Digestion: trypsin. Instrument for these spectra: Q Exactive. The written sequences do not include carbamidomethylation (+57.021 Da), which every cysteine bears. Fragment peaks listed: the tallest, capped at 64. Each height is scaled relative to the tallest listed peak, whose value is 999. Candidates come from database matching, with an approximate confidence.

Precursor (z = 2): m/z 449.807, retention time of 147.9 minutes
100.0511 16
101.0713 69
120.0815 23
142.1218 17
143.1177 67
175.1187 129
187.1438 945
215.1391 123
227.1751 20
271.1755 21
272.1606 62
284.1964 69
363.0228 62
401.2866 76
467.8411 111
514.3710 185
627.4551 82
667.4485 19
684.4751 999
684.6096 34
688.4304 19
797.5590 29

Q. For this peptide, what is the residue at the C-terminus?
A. R (arginine).

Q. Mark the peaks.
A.
175.1187,y1
187.1438,a2
215.1391,b2
227.1751,internal-LL
271.1755,y2-NH3
272.1606,b3
284.1964,internal-LGL
401.2866,y3
514.3710,y4
627.4551,y5
667.4485,y6-NH3
684.4751,y6
797.5590,y7

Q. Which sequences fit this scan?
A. TLGLLLLR
ID confidence: 99%

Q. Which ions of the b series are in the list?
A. b2 and b3.

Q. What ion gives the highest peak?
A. Ion: y6. m/z: 684.4751. Corresponds to the last 6 residues (GLLLLR), charge 1+.

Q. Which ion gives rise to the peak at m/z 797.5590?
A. Assignment for m/z 797.5590: y7, i.e. the last 7 residues (LGLLLLR), charge 1+.